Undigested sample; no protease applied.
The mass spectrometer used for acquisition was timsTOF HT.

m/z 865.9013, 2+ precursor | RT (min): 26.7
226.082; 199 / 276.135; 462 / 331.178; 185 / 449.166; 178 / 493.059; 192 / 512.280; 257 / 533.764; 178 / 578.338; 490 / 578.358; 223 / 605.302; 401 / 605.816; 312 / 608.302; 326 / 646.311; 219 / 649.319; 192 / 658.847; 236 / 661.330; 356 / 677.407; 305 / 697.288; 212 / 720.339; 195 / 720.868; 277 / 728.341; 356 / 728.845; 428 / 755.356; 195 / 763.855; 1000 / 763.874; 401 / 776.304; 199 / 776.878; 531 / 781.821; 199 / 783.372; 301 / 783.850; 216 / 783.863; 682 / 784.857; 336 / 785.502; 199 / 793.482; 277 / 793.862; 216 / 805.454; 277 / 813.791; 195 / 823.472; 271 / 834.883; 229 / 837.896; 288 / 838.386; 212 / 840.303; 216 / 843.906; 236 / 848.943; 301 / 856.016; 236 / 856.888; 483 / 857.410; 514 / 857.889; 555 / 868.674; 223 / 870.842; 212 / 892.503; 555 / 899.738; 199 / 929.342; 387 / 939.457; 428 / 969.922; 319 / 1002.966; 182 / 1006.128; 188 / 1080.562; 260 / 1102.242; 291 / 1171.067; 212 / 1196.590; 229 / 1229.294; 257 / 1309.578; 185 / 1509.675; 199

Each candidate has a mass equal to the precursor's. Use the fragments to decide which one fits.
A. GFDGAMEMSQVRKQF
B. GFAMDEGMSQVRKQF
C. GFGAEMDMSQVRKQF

Option B, GFAMDEGMSQVRKQF. Matched ions (b and y): 8 for A, 12 for B and 8 for C.

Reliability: confident, 99%
Interpreted peaks:
mz,ion
276.135,b3
512.280,y8^2
578.338,y4
605.302,y10^2
677.407,y5
728.341,y12^2
728.845,y12^2 M+1
755.356,y13-NH3^2
763.855,y13^2
783.372,b14^2
805.454,y6
856.888,precursor-H2O^2
892.503,y7
1080.562,y9
1309.578,b12
1509.675,y13-NH3